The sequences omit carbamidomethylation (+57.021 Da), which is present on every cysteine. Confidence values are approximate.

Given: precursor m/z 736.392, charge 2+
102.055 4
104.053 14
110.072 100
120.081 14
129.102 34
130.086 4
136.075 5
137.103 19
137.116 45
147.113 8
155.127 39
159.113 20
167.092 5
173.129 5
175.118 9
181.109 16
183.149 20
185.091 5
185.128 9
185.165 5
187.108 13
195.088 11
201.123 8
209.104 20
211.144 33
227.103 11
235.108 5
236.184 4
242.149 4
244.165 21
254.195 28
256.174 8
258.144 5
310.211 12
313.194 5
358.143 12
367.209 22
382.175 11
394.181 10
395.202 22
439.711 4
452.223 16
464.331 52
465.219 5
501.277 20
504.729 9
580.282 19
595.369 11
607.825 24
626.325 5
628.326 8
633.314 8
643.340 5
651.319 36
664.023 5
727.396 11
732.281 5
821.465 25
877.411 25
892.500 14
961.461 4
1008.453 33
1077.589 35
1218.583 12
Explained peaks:
m/z 155.127: y1 +K(+8.01)
m/z 254.195: y2 +V
m/z 464.331: y4 +PL
m/z 595.369: y5 +M
m/z 821.465: y7 +PE
m/z 892.500: y8 +A
m/z 1077.589: y10 +GQ
m/z 607.825: y11²⁺ +H
m/z 643.340: y12²⁺ +A
m/z 187.108: b2 +SV
m/z 258.144: b3 +A
m/z 395.202: b4 +H
m/z 452.223: b5 +G
m/z 580.282: b6 +Q
m/z 651.319: b7 +A
m/z 877.411: b9 +PE
m/z 1008.453: b10 +M
m/z 504.729: b10²⁺
m/z 1218.583: b12 +PL
m/z 137.116: y1-H2O
m/z 236.184: y2-H2O
m/z 633.314: b7-H2O
m/z 159.113: a2
m/z 367.209: a4
m/z 167.092: HG-CO internal
m/z 181.109: AH-CO internal
m/z 183.149: PL-CO internal
m/z 195.088: HG internal
m/z 209.104: AH internal
m/z 211.144: PL internal
m/z 227.103: PE internal
m/z 310.211: PLV internal
m/z 358.143: PEM internal
m/z 394.181: AHGQ internal
m/z 102.055: imm E
m/z 104.053: imm M
m/z 110.072: imm H
Interpretation: SVAHGQAPEMPLVK(+8.01)
Chance of being right: 99%
Elemental formula: C58[13C]6H106N16[15N]2O19S
Calculated mass: 1470.7744 Da
Explained intensity: 76%
Bonds covered: 10 of 13
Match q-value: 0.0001
Organism: Homo sapiens
Measured neutral mass: 1470.769 Da
Order not fixed by the main ion series: S1-V2, P8-E9, P11-L12

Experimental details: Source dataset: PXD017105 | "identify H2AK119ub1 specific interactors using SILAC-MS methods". The sample under study is from Homo sapiens. Conditions of this sample: strain: HEK293T; material: nuclear extract pull-down; extract: mononucleosome pull-down, in-gel digest; bait: H2AK119ub1 mononucleosome and unmodified H2A mononucleosome mixed. Protease for the digest: trypsin. Spectra were recorded on Q Exactive using HCD fragmentation.